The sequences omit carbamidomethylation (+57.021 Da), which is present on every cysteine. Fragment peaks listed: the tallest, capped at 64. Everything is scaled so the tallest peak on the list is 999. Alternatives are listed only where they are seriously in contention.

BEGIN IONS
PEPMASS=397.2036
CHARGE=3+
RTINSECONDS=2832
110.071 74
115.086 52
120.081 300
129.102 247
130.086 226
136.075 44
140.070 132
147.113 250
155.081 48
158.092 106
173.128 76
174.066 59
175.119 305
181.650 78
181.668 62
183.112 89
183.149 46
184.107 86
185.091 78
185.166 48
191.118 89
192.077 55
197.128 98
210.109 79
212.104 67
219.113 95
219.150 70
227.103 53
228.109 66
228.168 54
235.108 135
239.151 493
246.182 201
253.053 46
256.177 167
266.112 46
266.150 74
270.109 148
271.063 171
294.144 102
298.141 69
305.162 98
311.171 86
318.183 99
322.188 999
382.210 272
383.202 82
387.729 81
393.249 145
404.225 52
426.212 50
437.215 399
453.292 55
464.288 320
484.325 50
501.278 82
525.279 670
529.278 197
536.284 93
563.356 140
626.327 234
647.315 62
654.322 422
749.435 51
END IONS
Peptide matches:
* VRPGDEVDFR	99%
Mods: none
Chemical formula: C51H80N16O17
Precursor mass error: +0.2 ppm
Explained intensity: 49%
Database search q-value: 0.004
Source protein: Probable fatty acid synthase Fas (Fatty acid synthetase) (fas, P95029)
Precursor neutral mass: 1188.589 Da
Peptide ends: one end was not made by the enzyme
Order taken from the database: V1-R2, P3-D5
Peak identities:
* 120.081 = b2-17^2+
* 155.081 = int. PG
* 158.092 = y1-17
* 175.119 = y1
* 219.113 = y3^2+
* 239.151 = b2-17
* 256.177 = b2
* 270.109 = int. PGD
* 305.162 = y2-17
* 322.188 = y2
* 426.212 = int. RPGD
* 437.215 = y3
* 525.279 = b5
* 536.284 = y4
* 626.327 = a6
* 647.315 = y5-18
* 654.322 = b6

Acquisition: The sample was taken from Mycobacterium tuberculosis H37Rv. The sample was digested using trypsin. Instrument = Orbitrap Eclipse.